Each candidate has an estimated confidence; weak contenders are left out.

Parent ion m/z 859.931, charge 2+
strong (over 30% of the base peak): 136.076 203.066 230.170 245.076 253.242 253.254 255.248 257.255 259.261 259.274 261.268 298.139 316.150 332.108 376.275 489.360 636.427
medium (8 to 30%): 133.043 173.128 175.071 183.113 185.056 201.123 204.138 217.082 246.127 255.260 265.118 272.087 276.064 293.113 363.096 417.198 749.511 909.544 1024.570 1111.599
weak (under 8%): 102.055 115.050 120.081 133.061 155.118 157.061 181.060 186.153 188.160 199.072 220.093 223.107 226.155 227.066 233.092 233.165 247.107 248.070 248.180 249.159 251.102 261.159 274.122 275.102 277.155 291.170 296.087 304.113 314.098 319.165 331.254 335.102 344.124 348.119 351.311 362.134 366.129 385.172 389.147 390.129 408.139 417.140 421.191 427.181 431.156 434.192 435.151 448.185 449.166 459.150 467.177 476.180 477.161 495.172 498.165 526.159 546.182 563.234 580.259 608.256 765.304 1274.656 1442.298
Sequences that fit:
1. LSDEYSDC[+57.0215]IFLK[+229.1629] [99%]
Mods: carbamidomethylation on C8 and a TMT 6/10/11-plex tag on K12; Elemental formula: C74[13C]4H120N15[15N]O25S; Monoisotopic mass: 1717.8436 Da; Share of listed intensity explained: 48%; Cleavages seen: 10 of 11; Neutral mass: 1717.847 Da
Interpreted peaks:
imm E: 102.055
imm F: 120.081
imm C(cam): 133.043
imm Y: 136.076
a2: 173.128
b2-H2O: 183.113
b2: 201.123
tag ion: 230.170
b3-H2O: 298.139
int(SDE-H2O): 314.098
b3: 316.150
int(SDE): 332.108
int(YSD-H2O): 348.119
int(SDC[+57.0215]): 363.096
int(YSD): 366.129
y1: 376.275
int(DC[+57.0215]I): 389.147
int(DEY-H2O): 390.129
int(DEY): 408.139
int(C[+57.0215]IF): 421.191
b4-H2O: 427.181
int(SDC[+57.0215]I): 476.180
y2: 489.360
int(SDEY): 495.172
int(YSDC[+57.0215]): 526.159
a5: 580.259
b5: 608.256
y3: 636.427
y4: 749.511
y5: 909.544
y6: 1024.570
y7: 1111.599
y8: 1274.656

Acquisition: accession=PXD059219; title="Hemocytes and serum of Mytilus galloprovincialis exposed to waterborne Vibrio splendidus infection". The sample derives from Mytilus galloprovincialis. The sample: run type: fraction series; material: hemocytes; tmt mix: 5 control and 5 Vibrio splendidus infected pools; fraction: high pH fraction 3. Protease: trypsin. Instrument | LTQ Orbitrap Elite.